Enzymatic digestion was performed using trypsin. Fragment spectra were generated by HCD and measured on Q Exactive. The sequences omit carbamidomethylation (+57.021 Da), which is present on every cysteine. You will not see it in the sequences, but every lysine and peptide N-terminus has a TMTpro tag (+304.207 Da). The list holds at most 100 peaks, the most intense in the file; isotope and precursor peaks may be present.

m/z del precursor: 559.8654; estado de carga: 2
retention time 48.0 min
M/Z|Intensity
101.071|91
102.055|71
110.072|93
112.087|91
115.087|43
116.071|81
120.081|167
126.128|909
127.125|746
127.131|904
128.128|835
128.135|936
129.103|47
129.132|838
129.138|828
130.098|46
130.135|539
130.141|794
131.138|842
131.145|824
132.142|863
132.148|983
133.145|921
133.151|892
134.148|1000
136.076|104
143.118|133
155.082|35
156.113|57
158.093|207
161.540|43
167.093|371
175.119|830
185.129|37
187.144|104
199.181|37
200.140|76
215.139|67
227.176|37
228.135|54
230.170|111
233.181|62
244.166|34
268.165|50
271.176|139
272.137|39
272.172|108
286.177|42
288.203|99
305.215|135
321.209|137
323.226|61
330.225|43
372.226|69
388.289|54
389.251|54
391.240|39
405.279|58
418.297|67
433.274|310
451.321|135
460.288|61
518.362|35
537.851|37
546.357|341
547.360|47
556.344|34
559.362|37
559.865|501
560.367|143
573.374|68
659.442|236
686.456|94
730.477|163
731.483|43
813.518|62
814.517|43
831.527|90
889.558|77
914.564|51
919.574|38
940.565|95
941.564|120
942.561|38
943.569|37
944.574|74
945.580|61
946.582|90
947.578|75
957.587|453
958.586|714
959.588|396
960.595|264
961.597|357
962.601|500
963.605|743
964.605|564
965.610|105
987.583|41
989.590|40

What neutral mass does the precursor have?
It is 1117.716 Da, since (m/z − 1.00728) × 2 gives that value.

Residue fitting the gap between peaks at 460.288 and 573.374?
For a gap of 113.086, the match is leucine or isoleucine (L/I), with residue mass 113.084.

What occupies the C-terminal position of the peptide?
Arginine (R)

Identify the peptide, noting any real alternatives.
1) QLLATLR [99%]

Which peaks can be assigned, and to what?
175.119 y1, 288.203 y2, 389.251 y3, 460.288 y4, 573.374 y5, 686.456 y6, 433.274 b1, 546.357 b2, 659.442 b3, 730.477 b4, 831.527 b5, 158.093 y1-17, 271.176 y2-17, 372.226 y3-17, 556.344 y5-17, 813.518 b5-18, 405.279 a1, 518.362 a2, 559.865 prec(2+), 268.165 int LAT-18, 286.177 int LAT, 101.071 immonium Q, 112.087 immonium R-17, 305.215 cleaved tag, 126.128 tag reporter, 127.125 tag reporter, 127.131 tag reporter, 128.128 tag reporter, 128.135 tag reporter, 129.132 tag reporter, 129.138 tag reporter, 130.135 tag reporter, 130.141 tag reporter, 131.138 tag reporter, 131.145 tag reporter, 132.142 tag reporter, 132.148 tag reporter, 133.145 tag reporter, 133.151 tag reporter, 134.148 tag reporter, 547.360 b2 M+1, 560.367 prec(2+) M+1, 731.483 b4 M+1, 814.517 b5-18 M+1

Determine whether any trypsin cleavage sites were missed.
Zero missed sites.

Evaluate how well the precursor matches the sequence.
+1.7 ppm, based on a calculated m/z of 559.8645.

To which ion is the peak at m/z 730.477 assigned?
m/z: 730.477 | Ion: b4 | Description: the first 4 residues (QLLA), charge 1+

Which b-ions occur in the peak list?
b1, b2, b3, b4 and b5.